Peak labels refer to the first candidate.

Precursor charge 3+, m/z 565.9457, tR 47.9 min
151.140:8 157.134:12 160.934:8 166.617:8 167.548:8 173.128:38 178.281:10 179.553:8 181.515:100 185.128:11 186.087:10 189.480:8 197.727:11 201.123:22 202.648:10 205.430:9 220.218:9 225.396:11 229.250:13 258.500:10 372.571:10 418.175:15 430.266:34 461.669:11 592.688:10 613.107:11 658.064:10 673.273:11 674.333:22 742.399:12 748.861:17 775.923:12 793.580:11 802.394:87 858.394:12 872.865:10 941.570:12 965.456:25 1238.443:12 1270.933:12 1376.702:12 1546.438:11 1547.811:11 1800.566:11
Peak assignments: {"430.266": "y4", "674.333": "y6", "802.394": "y8", "965.456": "y9", "201.123": "b2", "173.128": "a2", "418.175": "int. TMGQ"}
Best match: SITMGQLYGAEDPVSK, highly likely, 90%
Formula: C73H118N18O26S
Theoretical neutral mass: 1694.8185 Da
Error: -1.9 ppm
Intensity explained: 33%
Backbone bonds with an ion: 5 of 15
Neutral mass: 1694.815 Da

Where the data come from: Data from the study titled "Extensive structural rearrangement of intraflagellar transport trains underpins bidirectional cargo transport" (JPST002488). The biological source of the sample is Chlamydomonas reinhardtii. Recorded for this sample: strain: CC-4422 (dhc1b-3, mt+); genotype: dhc1b-3 temperature-sensitive dynein-2 heavy chain mutant; material: cilia; treatment: 34 °C for 10 hours, in situ DSSO cross-linking; medium: Tris-acetate-phosphate (TAP); extract: DSSO cross-linked peptides, size exclusion chromatography fraction; fraction: SEC C4. The digesting enzyme was trypsin. Mass spectrometer used: Orbitrap Eclipse.